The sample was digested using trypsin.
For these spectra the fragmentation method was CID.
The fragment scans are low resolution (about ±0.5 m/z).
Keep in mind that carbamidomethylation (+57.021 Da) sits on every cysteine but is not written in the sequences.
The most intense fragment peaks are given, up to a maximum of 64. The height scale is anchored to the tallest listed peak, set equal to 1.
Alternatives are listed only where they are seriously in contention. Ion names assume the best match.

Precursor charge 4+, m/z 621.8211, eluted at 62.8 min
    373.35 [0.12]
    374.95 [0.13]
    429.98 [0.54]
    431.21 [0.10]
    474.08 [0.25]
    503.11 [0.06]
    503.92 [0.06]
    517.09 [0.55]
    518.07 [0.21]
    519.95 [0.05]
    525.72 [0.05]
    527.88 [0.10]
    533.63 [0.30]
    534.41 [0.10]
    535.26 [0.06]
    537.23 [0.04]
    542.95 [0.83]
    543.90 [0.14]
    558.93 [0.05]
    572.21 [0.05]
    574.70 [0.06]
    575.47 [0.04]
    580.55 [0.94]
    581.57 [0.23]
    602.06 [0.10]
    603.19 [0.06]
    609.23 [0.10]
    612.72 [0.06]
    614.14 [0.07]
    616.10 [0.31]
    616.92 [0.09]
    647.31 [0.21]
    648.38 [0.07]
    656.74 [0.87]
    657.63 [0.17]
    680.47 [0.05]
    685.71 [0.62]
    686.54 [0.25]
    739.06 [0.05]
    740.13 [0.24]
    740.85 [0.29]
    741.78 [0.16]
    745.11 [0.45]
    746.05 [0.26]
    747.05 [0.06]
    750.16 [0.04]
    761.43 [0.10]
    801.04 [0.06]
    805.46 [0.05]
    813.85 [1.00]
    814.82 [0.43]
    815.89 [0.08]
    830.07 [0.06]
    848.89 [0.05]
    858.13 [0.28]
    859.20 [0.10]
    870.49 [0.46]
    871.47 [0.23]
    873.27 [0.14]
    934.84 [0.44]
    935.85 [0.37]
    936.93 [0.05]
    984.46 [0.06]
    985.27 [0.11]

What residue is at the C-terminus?
K (lysine).

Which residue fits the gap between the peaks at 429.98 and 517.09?
The peaks are 87.11 apart, matching serine (S) with residue mass 87.03.

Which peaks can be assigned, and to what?
b(13)^2 813.85, b(14)^3 580.55, b(16)^3 656.74, b(13)^3 542.95, b(17)^3 685.71, y(5) 517.09, y(4) 429.98, b(14)^2 870.49, y(7) 745.11, b(15)^2 934.84, y(6) 616.10, y(8) 858.13, y(7) isotope 746.05, b(12)^2 740.13, y(5) isotope 518.07, b(11)^2 647.31, y(15)^2 873.27, y(8) isotope 859.20, y(6) isotope 616.92, y(9)^2 503.11, b(16)^2 984.46, b(6) 739.06

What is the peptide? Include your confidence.
M[Oxidation]HLIDISNKPQWFLEVSPEGK (99%)

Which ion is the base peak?
m/z 813.85 is due to b(13)^2, that is, the first 13 residues (MHLIDISNKPQWF), charge 2+.